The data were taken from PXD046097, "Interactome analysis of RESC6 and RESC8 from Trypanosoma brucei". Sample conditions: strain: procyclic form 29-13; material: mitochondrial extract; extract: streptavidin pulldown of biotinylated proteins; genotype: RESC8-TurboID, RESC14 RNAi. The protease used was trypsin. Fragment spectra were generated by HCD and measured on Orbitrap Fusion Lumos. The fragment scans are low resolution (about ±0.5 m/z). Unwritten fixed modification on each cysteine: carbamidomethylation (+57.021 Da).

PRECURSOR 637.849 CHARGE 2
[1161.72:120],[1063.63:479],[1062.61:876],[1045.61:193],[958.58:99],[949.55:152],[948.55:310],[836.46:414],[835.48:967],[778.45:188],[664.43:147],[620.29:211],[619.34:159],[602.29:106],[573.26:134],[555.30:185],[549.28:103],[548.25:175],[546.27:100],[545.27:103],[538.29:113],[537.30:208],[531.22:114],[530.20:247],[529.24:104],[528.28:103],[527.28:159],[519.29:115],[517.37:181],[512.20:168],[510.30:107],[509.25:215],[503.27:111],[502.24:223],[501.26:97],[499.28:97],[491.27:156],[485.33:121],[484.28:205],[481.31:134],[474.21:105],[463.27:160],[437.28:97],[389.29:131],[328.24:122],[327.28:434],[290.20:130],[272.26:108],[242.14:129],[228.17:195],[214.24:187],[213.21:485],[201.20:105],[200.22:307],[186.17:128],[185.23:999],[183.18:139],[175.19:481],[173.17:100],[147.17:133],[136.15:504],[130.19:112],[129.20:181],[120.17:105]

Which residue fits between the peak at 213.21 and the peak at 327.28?
Taking the difference yields 114.07, in agreement with asparagine (N), residue mass 114.04.

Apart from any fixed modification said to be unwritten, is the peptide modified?
No modifications to list.

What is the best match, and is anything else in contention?
IVNLGNFQVDR (prob. 99%)

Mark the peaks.
175.19: y1, 290.20: y2, 389.29: y3, 517.37: y4, 664.43: y5, 778.45: y6, 835.48: y7, 948.55: y8, 1062.61: y9, 1161.72: y10, 213.21: b2, 327.28: b3, 499.28: y4-18, 1045.61: y9-17, 185.23: a2, 120.17: Imm-F, 836.46: y7 iso1, 949.55: y8 iso1, 1063.63: y9 iso1